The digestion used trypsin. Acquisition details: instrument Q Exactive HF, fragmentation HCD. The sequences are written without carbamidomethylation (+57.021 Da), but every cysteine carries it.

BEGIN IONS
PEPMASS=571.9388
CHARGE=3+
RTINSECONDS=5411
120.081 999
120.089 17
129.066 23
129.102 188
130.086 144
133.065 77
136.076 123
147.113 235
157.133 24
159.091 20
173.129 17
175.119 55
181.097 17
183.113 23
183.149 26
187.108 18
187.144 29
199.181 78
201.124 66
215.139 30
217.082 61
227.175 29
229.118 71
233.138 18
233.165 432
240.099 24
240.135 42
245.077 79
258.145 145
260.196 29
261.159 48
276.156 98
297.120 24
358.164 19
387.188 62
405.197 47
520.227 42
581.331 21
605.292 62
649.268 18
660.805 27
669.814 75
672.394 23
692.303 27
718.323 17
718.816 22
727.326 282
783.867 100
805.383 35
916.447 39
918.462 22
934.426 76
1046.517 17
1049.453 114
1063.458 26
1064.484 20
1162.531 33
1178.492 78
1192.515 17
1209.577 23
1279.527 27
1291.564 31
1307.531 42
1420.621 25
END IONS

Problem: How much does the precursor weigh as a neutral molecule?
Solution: First m/z − 1.00728, then × 3: 1712.795 Da.

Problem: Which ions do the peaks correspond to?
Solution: 147.113 [y1]; 276.156 [y2]; 405.197 [y3]; 520.227 [y4]; 649.268 [y5]; 918.462 [y7]; 1046.517 [y8]; 1209.577 [y9]; 605.292 [y9(2+)]; 669.814 [y10(2+)]; 727.326 [y11(2+)]; 783.867 [y12(2+)]; 261.159 [b2]; 129.102 [y1-H2O]; 130.086 [y1-NH3]; 258.145 [y2-H2O]; 387.188 [y3-H2O]; 660.805 [y10-H2O(2+)]; 718.323 [y11-H2O(2+)]; 718.816 [y11-NH3(2+)]; 233.165 [a2]; 201.124 [internal-LD-CO]; 217.082 [internal-DE-CO]; 229.118 [internal-LD]; 245.077 [internal-DE]; 358.164 [internal-LDE]; 120.081 [imm F]; 136.076 [imm Y]

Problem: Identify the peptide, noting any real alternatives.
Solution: FLDEYQRLEDEEK
Probability: 99%
Runners-up: none in contention

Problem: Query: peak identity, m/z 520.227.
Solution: m/z 520.227 is assigned as y4, that is, the last 4 residues (DEEK), charge 1+.

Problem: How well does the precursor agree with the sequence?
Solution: The calculated m/z is 571.9371, so the error is +3.0 ppm.

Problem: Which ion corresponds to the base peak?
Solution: Ion: imm F. m/z: 120.081. Corresponds to the immonium ion of phenylalanine.